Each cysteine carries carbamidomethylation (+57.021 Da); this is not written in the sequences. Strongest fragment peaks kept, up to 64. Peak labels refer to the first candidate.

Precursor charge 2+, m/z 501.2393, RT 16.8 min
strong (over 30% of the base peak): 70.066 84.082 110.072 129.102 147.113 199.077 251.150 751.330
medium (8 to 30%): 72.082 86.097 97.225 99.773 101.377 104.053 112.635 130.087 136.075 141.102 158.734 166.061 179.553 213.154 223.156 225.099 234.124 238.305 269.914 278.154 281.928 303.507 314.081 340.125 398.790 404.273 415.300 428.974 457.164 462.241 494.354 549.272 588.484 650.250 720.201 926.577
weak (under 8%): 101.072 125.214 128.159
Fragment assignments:
147.113 y1 +K
278.154 y2 +M
462.241 y4 +PS
549.272 y5 +S
751.330 y7 +SD
251.150 b2 +LH
129.102 y1-H2O
130.087 y1-NH3
223.156 a2
225.099 int. HS
340.125 int. HSD
70.066 imm P
84.082 imm K-NH3
86.097 imm L/I
104.053 imm M
110.072 imm H
Leading candidate: LHSDSPSMK
Est. probability: 0.99
Alternative assignments: -
PTMs: none
Theoretical neutral mass: 1000.4648 Da
Precursor mass error: -0.7 ppm
Share of listed intensity explained: 61%
Observed mass: 1000.464 Da
Residues the ladder does not order: L1-H2, S3-D4, P6-S7

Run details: Sample species: Schistosoma mansoni. Conditions of this sample: material: esophageal fragment; time: adult, 45 days after mouse infection. enzyme=trypsin.